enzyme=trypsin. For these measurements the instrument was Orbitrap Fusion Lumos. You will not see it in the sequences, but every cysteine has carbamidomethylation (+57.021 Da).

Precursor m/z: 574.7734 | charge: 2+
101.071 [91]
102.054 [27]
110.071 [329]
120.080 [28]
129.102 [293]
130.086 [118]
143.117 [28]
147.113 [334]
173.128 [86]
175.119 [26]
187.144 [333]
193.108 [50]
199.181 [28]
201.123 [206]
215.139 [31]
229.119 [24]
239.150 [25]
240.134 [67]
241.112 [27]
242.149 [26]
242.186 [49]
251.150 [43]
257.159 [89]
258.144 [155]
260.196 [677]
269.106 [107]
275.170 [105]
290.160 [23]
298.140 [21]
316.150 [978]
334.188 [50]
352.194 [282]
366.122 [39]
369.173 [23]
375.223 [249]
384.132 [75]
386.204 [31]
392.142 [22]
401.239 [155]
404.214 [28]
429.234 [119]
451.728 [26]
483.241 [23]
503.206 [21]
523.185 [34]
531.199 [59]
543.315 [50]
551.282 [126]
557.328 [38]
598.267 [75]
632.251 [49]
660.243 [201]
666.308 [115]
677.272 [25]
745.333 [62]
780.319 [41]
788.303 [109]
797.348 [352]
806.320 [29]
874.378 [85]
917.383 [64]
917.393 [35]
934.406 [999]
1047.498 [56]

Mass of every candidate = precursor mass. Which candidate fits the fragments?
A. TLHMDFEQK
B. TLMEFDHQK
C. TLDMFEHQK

Select A (TLHMDFEQK). Matched fragment ions of the b and y series: 14 for A, 6 for B and 6 for C.

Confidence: 99%
Assigned peaks: Imm-Q at 101.071, Imm-E at 102.054, Imm-H at 110.071, Imm-F at 120.080, y1-H2O+ at 129.102, y1-NH3+ at 130.086, y1+ at 147.113, a2+ at 187.144, b2+ at 215.139, int(HM-CO) at 241.112, int(LH) at 251.150, y2-H2O+ at 257.159, y2-NH3+ at 258.144, int(HM) at 269.106, y2+ at 275.170, b3-H2O+ at 334.188, b3+ at 352.194, int(HMD) at 384.132, y3-H2O+ at 386.204, int(DFE) at 392.142, y3+ at 404.214, b4+ at 483.241, int(MDFE) at 523.185, int(HMDF) at 531.199, y4+ at 551.282, b5+ at 598.267, y5+ at 666.308, b6+ at 745.333, y6-NH3+ at 780.319, y6+ at 797.348, b7+ at 874.378, y7-NH3+ at 917.383, y7+ at 934.406, y8+ at 1047.498